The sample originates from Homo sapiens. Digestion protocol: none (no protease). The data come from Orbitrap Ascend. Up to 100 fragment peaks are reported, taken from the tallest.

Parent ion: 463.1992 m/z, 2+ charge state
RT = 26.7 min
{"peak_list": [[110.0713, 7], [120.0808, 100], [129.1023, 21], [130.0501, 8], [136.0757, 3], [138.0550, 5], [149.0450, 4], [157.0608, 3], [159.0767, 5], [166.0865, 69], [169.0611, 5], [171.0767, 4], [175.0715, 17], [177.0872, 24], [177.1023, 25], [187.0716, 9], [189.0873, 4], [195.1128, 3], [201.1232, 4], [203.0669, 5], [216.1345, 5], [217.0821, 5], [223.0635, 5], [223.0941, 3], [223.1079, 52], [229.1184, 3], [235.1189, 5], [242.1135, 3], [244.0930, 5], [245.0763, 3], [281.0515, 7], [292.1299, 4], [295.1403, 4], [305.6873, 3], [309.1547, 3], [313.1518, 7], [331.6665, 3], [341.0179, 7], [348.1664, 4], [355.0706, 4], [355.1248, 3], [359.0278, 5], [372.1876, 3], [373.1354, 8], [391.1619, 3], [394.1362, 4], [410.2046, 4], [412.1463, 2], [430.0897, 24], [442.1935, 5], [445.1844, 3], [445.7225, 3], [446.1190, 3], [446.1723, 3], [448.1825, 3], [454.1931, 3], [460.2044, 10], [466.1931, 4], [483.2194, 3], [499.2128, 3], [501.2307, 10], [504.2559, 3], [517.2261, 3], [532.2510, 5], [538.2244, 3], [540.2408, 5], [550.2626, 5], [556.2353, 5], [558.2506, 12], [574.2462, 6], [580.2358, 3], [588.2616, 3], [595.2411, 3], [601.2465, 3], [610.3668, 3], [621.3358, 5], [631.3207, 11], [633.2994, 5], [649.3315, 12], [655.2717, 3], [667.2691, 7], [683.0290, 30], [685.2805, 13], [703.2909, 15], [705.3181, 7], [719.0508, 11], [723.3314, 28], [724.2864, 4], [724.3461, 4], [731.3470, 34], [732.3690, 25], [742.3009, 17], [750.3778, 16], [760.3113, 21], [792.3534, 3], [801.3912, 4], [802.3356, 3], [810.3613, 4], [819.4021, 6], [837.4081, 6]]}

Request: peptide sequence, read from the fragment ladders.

The precursor at m/z 463.1992, charge 2+, has a neutral mass of 924.384 Da.

Start at 19.018 (water plus a proton) and follow the y series from the C-terminus:
y1 166.0865: +147.0687 = F
y2 223.1079: +57.0214 = G
y? 466.1931: +243.0852 = possibly D + Q, or E + N, or G + W
y? 595.2411: +129.0480 = E
y? 723.3314: +128.0903 = K
y? 810.3613: +87.0299 = S
From the final y ion to the whole peptide (MH+): 115.03 = D

b series, N-terminal end first, starting from the mass of a proton (1.007):
b2 203.0669: +202.0596 = possibly A + M, or C + V, or D + S
b4 460.2044: +257.1375 = possibly E + K, or R + T
b5 517.2261: +57.0217 = G
b6 574.2462: +57.0201 = G
b7 703.2909: +129.0447 = E
b8 760.3113: +57.0204 = G
Taking water and the last b ion from MH+ leaves 147.07 = F

The spectrum matches DSKEGGEGF, whose calculated mass is 924.382 Da.

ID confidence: confident
Interpreted peaks: 120.0808 = immonium F, 159.0767 = int EG-CO, 166.0865 = y1, 169.0611 = int EG-H2O, 175.0715 = a2, 187.0716 = int EG, 203.0669 = b2, 216.1345 = int SK, 223.1079 = y2, 244.0930 = int EGG, 313.1518 = b3-H2O, 372.1876 = int KEGG, 373.1354 = int EGGE, 391.1619 = y4-H2O, 442.1935 = b4-H2O, 448.1825 = y5-H2O, 454.1931 = precursor-H2O^2+, 460.2044 = b4, 466.1931 = y5, 499.2128 = b5-H2O, 517.2261 = b5, 556.2353 = b6-H2O, 574.2462 = b6, 595.2411 = y6, 685.2805 = b7-H2O, 703.2909 = b7, 705.3181 = y7-H2O, 723.3314 = y7, 742.3009 = b8-H2O, 760.3113 = b8, 792.3534 = y8-H2O, 810.3613 = y8